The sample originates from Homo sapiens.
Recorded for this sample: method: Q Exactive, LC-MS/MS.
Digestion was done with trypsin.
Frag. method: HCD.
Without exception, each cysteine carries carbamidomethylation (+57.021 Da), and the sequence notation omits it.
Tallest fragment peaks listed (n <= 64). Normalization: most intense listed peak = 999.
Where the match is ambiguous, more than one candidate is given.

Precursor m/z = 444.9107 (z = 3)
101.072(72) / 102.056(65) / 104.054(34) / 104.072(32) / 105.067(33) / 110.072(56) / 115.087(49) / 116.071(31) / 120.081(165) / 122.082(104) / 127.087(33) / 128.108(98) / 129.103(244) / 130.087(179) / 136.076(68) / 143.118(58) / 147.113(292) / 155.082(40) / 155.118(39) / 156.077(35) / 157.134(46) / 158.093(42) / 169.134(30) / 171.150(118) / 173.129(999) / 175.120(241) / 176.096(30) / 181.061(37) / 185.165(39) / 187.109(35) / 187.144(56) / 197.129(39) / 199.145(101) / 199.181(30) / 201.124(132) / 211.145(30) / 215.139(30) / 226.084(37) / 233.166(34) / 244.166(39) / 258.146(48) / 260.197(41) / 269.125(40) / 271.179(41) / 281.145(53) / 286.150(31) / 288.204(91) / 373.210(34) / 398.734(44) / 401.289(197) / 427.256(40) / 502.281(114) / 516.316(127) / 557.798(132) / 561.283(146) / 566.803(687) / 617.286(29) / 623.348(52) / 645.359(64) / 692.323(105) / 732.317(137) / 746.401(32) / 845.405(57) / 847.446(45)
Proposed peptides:
* SIERTTEDIIR | 0.99
Monoisotopic mass: 1331.7045 Da
Error: +4.3 ppm
Explained intensity: 49%
Source protein: Palmdelphin (PALMD, Q9NP74)
Protein's organism: Homo sapiens
Order not shown by the fragments: R4-T5
Fragment ions: {"imm(E)": 102.056, "y1-NH3": 158.093, "a2": 173.129, "y1": 175.120, "b2": 201.124, "y2-NH3": 271.179, "internal ER": 286.150, "y2": 288.204, "y3": 401.289, "y8++": 502.281, "y4": 516.316, "y9-H2O++": 557.798, "y9++": 566.803, "y10++": 623.348, "y5": 645.359, "y6": 746.401}